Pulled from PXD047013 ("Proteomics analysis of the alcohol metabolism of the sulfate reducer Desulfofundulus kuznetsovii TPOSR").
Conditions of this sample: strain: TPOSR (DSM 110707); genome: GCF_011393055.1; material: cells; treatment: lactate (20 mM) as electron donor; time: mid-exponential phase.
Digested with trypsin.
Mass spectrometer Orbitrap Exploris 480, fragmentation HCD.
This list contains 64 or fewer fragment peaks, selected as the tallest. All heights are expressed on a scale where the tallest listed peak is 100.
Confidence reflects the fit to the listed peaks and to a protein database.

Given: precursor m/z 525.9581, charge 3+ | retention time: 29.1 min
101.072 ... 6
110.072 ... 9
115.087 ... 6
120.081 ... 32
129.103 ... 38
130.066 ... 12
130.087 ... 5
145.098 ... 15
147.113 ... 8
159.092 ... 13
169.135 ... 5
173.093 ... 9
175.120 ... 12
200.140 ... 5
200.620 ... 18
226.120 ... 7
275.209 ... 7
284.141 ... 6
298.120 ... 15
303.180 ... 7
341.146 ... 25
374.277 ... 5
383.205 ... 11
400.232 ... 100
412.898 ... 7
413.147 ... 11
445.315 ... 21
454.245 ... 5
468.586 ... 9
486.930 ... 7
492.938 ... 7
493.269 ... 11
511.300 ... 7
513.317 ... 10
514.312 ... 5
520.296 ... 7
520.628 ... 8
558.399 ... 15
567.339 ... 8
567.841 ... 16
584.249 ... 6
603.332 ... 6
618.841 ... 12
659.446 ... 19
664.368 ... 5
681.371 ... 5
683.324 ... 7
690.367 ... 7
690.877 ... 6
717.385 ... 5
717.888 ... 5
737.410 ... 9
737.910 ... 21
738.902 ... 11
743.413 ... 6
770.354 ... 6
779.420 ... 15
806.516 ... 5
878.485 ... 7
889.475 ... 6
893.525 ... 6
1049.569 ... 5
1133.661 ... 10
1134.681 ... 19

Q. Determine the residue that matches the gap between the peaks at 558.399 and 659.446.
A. Delta = 101.047; match: threonine (T) (residue mass 101.048).

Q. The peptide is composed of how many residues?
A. 14 residues in total.

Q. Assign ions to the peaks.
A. 101.072 (immonium Q), 120.081 (immonium F), 129.103 (y(1)-H2O), 130.087 (y(1)-NH3), 147.113 (y(1)), 159.092 (immonium W), 169.135 (a(2)), 275.209 (y(2)), 374.277 (y(3)), 383.205 (b(3)), 445.315 (y(4)), 492.938 (y(13)³⁺), 493.269 (y(13)³⁺ iso1), 558.399 (y(5)), 584.249 (PWGQD internal), 659.446 (y(6)), 681.371 (y(12)-H2O²⁺), 683.324 (b(6)), 690.367 (y(12)²⁺), 738.902 (y(13)²⁺), 770.354 (b(7)), 806.516 (y(7))

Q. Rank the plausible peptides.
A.
#1 VPWGQDSFTLAVKK [very strong, 99%]